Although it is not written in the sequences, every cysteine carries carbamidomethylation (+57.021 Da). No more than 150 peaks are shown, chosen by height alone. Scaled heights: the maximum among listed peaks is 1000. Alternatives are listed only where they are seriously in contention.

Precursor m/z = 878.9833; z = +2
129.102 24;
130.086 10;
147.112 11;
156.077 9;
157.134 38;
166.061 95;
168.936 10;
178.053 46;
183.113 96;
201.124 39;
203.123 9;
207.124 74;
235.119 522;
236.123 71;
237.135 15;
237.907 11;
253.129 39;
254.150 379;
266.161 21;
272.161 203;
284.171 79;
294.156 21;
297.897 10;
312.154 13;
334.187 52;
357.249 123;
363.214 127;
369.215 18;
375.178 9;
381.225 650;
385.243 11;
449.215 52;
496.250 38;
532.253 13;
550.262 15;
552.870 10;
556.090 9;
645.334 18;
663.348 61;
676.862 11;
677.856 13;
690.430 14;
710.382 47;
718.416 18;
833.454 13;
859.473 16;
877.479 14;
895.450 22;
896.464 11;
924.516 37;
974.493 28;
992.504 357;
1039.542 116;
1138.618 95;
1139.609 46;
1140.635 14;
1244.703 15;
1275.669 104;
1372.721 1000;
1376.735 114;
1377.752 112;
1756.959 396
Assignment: LSAIPHVDTITIDPHK
Chance of being right: 0.99
Not ruled out: nothing close
Formula: C79H129N21O24
Calculated monoisotopic mass: 1755.9519 Da
Error: +0.1 ppm
Bonds covered: 12 of 15
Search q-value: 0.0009
Measured neutral mass: 1755.952 Da
Residues the ladder does not order: L1-S2, T9-I10, T11-I12
Annotated peaks: [(129.102, "y1-H2O"), (130.086, "y1-NH3"), (147.112, "y1"), (183.113, "b2-H2O"), (201.124, "b2"), (207.124, "PH-CO internal"), (235.119, "PH internal"), (236.123, "PH internal isotope"), (237.135, "HV internal"), (254.150, "b3-H2O"), (266.161, "y2-H2O"), (272.161, "b3"), (284.171, "y2"), (334.187, "PHV internal"), (357.249, "a4"), (363.214, "y3-H2O"), (369.215, "SAIP internal"), (381.225, "y3"), (385.243, "b4"), (449.215, "PHVD internal"), (496.250, "y4"), (550.262, "PHVDT internal"), (663.348, "PHVDTI internal"), (677.856, "y12-H2O²⁺"), (690.430, "a7"), (710.382, "y6"), (718.416, "b7"), (833.454, "b8"), (924.516, "y8"), (1039.542, "y9"), (1138.618, "y10"), (1275.669, "y11"), (1372.721, "y12"), (1376.735, "b13"), (1756.959, "prec")]

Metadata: The sample derives from Nematostella vectensis. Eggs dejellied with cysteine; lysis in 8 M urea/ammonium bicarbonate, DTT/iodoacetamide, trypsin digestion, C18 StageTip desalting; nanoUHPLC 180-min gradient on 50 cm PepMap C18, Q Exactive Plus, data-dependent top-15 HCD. Digestion was done with trypsin. Peaks come from MaxQuant's processed lists, in which most multiply charged fragments are given as 1+.